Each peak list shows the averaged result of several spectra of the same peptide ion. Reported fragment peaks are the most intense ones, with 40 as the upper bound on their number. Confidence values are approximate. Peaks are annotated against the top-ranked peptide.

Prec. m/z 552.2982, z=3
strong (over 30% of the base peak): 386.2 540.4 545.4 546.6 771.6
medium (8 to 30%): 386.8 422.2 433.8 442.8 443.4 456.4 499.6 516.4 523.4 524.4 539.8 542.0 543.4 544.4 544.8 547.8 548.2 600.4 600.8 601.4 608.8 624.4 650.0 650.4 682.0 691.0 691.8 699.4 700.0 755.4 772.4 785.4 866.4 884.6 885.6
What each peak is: {"y3 +FQK": 422.2, "y4 +T": 523.4, "y5 +T": 624.4, "y6 +F": 771.6, "y6++": 386.2, "y11++": 600.4, "y12++ +V": 650.0, "y13++ +V": 699.4, "b5": 456.4, "b6 +S": 543.4, "b9 +NAG": 785.4, "b10 +V": 884.6, "b10++": 442.8, "b11++ +F": 516.4, "parent-H2O+++": 546.6, "y6 iso1": 772.4}
Plausible peptides:
#1 ASVVVSNAGVFTTFQK, 99%
Modified residues: none
Molecular formula: C75H119N19O23
Backbone bonds with an ion: 9 of 15
Protein match: Inactive all-trans-retinol 13,14-reductase (retsatl, B0S6C5)

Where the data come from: Taxon: Danio rerio. Ion dissociation was performed by CID. The fragment scans are low resolution (about ±0.5 m/z).